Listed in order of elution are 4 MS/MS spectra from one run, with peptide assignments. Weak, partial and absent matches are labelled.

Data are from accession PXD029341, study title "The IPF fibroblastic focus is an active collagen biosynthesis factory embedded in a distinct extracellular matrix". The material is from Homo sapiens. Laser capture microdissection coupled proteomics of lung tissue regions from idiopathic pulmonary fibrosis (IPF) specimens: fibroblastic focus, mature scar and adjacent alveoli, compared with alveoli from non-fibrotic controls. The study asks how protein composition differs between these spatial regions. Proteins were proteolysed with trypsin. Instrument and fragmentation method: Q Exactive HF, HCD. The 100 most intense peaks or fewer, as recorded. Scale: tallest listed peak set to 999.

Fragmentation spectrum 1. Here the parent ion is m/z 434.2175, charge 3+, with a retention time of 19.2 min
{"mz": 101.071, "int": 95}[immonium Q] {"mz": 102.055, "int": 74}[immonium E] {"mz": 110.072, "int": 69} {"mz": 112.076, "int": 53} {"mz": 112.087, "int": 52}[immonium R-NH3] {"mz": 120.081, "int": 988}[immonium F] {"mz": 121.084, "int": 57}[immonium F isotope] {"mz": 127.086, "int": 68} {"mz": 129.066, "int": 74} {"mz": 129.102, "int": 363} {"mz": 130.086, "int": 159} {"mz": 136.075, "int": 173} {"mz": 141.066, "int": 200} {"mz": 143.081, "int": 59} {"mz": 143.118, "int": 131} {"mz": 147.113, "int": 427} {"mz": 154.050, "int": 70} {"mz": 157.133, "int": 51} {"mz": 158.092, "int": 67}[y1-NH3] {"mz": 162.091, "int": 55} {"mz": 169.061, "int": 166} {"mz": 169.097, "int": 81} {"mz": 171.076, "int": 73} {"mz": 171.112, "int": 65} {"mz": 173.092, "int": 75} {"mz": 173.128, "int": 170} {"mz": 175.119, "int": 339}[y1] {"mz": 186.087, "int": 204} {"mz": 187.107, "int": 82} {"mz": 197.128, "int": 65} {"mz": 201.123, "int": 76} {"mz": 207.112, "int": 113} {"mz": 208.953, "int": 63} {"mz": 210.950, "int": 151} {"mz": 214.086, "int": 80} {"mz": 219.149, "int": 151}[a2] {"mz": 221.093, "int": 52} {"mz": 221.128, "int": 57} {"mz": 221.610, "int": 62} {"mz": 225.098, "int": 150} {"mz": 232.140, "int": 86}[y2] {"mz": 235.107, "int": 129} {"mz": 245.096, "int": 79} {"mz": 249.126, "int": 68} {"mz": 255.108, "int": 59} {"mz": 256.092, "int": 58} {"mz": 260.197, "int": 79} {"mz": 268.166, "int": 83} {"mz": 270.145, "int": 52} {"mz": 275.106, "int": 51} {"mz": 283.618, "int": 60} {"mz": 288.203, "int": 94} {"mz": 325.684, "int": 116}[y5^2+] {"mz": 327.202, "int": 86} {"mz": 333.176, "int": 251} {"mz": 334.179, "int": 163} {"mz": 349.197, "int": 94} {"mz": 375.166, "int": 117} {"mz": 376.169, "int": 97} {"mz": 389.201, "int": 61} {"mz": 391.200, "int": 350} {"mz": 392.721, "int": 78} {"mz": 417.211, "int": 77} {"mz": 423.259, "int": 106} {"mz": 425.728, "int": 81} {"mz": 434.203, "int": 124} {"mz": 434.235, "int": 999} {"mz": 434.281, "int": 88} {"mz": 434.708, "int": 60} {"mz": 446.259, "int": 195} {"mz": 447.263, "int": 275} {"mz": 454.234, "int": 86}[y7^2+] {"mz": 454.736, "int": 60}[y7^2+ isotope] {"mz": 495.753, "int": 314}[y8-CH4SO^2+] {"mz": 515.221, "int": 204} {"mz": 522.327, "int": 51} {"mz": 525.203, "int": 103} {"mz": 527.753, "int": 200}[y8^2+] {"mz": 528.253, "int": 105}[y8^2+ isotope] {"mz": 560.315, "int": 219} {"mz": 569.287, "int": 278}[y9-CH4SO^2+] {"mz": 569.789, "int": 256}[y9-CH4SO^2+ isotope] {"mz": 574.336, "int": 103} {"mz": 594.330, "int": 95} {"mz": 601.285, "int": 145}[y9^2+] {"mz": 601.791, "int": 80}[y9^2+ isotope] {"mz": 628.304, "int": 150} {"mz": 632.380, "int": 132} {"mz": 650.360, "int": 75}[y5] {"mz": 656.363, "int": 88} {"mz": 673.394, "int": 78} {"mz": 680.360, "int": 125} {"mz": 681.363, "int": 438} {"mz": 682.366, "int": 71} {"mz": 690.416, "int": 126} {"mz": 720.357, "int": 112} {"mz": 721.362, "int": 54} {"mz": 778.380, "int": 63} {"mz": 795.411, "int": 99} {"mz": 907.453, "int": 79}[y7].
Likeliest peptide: VFM(ox)QEFK(me)EGR (0.60); alternatively VFM(ox)QEFKE(me)GR (0.10); alternatively other (0.30)
The site of the modification is ambiguous.

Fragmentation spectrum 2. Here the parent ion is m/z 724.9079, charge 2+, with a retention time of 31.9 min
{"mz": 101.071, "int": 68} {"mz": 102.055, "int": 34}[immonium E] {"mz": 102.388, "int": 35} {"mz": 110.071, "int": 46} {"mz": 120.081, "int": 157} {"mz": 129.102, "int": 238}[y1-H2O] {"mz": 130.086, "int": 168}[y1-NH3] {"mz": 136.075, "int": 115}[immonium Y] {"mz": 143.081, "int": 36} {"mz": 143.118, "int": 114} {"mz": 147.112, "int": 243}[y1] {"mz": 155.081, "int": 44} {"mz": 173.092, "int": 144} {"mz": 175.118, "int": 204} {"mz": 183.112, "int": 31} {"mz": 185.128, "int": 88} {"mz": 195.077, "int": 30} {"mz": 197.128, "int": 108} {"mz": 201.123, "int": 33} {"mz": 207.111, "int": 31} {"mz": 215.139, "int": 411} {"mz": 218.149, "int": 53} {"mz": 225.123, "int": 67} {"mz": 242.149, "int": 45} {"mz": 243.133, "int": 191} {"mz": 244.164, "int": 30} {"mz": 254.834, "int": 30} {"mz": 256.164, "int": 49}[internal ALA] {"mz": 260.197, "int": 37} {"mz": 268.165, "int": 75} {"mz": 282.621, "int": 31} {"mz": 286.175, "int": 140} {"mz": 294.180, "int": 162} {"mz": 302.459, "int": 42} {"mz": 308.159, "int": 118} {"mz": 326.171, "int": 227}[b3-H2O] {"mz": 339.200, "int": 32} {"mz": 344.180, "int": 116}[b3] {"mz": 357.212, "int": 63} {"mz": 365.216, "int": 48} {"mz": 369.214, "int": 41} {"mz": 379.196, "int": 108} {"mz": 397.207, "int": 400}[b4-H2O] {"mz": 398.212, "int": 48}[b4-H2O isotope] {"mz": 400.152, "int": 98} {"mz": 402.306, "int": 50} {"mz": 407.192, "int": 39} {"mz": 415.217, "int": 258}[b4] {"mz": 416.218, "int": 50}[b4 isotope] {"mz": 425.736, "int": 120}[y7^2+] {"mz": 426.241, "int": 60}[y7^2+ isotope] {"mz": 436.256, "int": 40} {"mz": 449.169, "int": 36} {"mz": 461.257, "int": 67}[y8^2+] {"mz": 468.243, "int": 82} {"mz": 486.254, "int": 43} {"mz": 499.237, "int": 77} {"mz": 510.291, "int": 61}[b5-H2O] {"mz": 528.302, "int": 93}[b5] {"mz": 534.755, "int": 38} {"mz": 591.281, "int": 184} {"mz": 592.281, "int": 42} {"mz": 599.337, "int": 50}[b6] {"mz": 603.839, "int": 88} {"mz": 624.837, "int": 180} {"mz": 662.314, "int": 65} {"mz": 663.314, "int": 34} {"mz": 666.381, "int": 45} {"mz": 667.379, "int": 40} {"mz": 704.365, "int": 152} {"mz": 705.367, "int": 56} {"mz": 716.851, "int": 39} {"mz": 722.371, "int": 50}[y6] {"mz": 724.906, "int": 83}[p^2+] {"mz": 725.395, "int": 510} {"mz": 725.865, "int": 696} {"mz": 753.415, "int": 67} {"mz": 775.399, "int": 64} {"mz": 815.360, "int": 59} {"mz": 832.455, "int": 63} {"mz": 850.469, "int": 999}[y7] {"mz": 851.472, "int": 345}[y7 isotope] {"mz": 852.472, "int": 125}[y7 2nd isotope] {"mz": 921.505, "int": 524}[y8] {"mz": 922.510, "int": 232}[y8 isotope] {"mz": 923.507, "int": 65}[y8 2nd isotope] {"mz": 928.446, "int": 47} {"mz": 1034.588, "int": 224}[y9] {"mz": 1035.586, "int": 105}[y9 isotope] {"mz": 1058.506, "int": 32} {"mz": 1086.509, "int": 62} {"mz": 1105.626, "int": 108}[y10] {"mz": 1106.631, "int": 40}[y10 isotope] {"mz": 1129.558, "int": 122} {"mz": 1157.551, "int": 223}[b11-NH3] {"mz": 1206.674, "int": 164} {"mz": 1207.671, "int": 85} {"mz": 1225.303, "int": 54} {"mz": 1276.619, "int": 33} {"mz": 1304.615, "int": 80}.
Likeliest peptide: TELALAKNYP(ox)GKK (0.50); alternatively TLEALAKNYP(ox)GKK (0.10); alternatively other (0.40)
Two adjacent residues could be the other way round.

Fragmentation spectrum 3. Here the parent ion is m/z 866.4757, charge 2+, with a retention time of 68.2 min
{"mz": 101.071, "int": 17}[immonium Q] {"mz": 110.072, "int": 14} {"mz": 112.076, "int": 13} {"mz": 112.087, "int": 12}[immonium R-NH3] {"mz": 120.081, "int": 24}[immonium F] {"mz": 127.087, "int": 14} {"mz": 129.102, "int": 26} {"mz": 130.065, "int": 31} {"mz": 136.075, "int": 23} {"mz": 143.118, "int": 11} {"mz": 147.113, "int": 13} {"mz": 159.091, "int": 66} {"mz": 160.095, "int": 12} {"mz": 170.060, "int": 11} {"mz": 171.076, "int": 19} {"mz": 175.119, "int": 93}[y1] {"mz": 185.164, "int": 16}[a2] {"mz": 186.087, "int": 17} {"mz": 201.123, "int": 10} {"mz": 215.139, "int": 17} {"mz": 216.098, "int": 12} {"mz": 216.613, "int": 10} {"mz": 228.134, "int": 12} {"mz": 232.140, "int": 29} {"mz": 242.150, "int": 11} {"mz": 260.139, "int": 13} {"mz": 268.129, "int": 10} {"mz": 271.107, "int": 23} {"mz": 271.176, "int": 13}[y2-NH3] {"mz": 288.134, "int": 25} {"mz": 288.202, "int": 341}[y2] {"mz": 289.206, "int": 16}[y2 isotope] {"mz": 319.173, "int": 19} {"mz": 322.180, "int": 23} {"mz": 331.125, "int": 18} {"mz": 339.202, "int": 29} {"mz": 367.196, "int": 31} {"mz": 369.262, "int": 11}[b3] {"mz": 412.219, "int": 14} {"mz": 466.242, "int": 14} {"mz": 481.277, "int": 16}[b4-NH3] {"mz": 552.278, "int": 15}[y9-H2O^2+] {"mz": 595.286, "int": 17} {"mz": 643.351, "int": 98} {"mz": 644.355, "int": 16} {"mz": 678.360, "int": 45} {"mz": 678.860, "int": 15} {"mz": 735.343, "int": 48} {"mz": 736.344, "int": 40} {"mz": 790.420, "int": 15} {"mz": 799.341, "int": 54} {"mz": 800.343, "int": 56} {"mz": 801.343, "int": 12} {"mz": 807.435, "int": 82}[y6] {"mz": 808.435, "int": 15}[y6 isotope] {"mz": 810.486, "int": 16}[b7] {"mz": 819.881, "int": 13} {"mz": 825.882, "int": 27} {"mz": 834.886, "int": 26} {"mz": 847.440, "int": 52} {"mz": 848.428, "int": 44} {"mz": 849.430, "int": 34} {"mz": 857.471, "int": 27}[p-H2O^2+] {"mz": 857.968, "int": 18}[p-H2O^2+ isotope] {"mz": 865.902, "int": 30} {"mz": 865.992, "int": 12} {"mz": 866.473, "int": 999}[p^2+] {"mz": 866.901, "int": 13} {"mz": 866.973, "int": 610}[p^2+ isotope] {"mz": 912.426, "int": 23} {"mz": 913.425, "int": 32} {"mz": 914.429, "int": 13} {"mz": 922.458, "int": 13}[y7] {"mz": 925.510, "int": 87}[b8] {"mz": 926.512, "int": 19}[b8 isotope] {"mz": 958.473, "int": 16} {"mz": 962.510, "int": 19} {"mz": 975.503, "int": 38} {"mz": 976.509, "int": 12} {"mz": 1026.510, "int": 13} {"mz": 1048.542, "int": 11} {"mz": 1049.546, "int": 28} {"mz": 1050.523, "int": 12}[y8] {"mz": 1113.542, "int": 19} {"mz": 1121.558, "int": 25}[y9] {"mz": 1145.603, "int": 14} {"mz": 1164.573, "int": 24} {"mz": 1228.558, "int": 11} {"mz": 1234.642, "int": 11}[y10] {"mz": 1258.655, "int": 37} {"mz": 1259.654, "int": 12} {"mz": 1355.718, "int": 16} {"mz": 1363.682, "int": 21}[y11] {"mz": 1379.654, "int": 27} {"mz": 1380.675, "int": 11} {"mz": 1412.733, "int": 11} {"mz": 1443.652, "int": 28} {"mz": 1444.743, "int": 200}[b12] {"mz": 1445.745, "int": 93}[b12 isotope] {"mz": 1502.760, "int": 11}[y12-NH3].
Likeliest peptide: LVREIAQDFK(fo)TDLR (0.85); alternatively other (0.15)

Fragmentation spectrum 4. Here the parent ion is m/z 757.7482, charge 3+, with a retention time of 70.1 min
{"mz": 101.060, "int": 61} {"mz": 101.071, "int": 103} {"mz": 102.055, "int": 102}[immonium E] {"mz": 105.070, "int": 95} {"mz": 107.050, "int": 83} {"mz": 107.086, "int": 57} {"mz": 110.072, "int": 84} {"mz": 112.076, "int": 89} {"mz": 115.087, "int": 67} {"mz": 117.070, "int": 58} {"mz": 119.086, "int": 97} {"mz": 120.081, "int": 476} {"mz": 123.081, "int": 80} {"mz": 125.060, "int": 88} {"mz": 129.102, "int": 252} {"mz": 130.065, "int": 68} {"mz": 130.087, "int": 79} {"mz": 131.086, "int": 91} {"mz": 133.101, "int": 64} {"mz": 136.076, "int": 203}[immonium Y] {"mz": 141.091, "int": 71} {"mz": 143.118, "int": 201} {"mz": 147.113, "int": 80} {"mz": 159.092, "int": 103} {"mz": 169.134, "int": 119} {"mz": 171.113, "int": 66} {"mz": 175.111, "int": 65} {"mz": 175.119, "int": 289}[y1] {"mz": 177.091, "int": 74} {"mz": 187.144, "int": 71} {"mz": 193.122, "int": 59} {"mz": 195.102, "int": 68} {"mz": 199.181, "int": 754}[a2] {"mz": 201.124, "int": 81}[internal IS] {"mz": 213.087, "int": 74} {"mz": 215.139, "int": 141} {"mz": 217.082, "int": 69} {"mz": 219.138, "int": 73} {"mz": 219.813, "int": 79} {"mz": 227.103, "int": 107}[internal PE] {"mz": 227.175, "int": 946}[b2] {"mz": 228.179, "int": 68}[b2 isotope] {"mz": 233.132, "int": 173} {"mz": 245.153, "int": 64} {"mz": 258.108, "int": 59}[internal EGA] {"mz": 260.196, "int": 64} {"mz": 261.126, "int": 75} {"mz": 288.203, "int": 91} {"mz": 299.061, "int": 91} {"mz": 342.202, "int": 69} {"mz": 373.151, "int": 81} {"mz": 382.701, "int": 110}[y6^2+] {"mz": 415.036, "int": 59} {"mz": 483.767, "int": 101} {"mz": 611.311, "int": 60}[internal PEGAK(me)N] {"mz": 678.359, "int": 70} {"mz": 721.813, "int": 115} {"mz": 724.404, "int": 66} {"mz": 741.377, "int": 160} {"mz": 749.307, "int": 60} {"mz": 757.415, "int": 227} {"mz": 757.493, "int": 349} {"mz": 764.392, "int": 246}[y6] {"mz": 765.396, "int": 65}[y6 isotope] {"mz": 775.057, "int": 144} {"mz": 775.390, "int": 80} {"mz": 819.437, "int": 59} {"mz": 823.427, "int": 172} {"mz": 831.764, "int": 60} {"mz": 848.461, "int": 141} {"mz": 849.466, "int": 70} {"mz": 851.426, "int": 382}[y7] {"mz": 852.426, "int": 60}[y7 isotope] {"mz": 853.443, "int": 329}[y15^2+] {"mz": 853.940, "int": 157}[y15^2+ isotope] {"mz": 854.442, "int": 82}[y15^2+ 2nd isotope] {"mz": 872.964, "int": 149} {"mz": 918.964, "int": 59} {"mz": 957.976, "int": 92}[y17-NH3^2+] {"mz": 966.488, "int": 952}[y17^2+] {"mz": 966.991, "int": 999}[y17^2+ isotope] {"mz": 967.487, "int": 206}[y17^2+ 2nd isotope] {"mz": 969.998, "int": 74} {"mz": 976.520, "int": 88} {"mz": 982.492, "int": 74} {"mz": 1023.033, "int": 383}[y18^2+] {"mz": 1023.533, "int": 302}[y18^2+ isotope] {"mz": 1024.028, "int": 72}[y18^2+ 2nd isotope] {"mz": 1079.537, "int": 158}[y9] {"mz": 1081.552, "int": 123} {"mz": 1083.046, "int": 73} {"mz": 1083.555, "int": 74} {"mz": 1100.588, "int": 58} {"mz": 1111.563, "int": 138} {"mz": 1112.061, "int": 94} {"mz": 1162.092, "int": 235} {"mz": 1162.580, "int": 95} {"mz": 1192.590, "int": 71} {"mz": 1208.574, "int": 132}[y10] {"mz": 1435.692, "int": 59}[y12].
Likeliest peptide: IILPEGAK(me)NIEIDSPYEISR (0.85); alternatively other (0.15)